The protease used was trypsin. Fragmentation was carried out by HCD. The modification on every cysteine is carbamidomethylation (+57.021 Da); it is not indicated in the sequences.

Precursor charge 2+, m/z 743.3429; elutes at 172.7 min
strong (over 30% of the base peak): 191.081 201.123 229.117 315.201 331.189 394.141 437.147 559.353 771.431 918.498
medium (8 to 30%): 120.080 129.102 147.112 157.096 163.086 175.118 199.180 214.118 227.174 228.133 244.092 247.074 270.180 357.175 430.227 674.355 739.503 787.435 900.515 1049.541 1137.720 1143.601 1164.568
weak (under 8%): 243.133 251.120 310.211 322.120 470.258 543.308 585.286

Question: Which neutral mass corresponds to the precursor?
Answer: Using (m/z − 1.00728) × 2, the mass is 1484.671 Da.

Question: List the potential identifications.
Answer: (+43.01)-FMDMFPDASLIR
ID confidence: 99%

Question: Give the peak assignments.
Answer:
imm F 120.080
a1 163.086
y1 175.118
b1 191.081
internal LI-CO 199.180
internal SL 201.123
internal LI 227.174
internal MD 247.074
b2 322.120
internal DMF 394.141
b3 437.147
y5 559.353
y7 771.431
y8 918.498
y9 1049.541
y10 1164.568
Probable second peptide in the scan: DLLDQILMLDPAK/2 at m/z 742.90, with y1 147.112, b2 229.117, y3 315.201, y4 430.227, y5 543.308, b5 585.286, y6 674.355, y7 787.435, y8 900.515, y10 1143.601